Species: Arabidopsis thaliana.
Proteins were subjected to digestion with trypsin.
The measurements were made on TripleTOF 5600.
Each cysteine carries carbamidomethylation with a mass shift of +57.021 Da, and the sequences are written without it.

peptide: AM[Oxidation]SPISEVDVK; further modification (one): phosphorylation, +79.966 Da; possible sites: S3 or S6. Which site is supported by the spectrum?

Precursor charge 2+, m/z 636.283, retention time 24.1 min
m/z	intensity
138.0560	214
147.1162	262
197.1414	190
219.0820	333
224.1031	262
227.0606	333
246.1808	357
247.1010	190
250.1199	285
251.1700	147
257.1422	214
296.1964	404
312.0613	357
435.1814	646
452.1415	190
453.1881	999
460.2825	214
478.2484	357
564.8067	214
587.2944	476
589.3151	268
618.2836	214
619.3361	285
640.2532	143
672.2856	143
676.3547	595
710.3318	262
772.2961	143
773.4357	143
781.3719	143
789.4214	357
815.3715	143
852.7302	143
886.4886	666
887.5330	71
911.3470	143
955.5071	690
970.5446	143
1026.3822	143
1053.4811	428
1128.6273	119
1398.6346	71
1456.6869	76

y6 at 676.3547, y7 at 789.4214 and y8 at 886.4886 will fit S3 but will not fit S6. The location is S3: AM[Oxidation]S[Phospho]PISEVDVK.

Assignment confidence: high
Peak identities:
y9-98 955.5071
y8 886.4886
y6 676.3547
p-98(2+) 587.2944
y9 1053.4811
y2 246.1808
y7 789.4214
b2 219.0820
y5 589.3151
y4 460.2825
b8 911.3470
b9 1026.3822